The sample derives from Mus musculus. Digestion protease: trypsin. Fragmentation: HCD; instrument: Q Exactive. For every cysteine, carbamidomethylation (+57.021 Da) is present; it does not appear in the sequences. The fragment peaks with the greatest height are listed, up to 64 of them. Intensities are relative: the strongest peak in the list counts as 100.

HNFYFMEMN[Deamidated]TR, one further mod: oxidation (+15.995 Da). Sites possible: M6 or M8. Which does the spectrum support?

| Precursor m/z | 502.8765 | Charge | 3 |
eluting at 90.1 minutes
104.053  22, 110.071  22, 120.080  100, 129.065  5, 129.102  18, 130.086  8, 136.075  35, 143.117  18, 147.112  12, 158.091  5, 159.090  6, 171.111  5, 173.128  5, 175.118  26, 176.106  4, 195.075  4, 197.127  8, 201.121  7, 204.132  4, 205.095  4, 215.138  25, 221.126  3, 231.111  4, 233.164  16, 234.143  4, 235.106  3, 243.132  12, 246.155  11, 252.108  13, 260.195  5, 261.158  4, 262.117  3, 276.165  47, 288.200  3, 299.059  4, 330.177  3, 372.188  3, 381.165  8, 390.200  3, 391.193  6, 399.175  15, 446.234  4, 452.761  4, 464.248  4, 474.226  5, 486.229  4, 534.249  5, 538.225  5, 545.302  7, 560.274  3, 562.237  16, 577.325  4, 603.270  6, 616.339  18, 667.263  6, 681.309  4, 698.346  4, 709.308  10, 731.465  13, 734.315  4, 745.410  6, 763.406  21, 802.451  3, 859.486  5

HNFYFMEM[Oxidation]N[Deamidated]TR, with M8 as the site. y4 at 538.225 and y5 at 667.263: consistent with M8, not with M6.

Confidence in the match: 99%
Peak identities:
- 120.08: imm(F)
- 276.17: y2
- 136.08: imm(Y)
- 175.12: y1
- 110.07: imm(H)
- 104.05: imm(M)
- 562.24: b4
- 399.18: b3
- 252.11: b2
- 709.31: b5
- 381.17: b3-H2O
- 667.26: y5
- 391.19: y3
- 603.27: y5-CH4SO
- 538.23: y4
- 158.09: y1-NH3
- 474.23: y4-CH4SO
- 681.31: a5
- 734.32: y6-CH4SO
- 262.12: internal-NF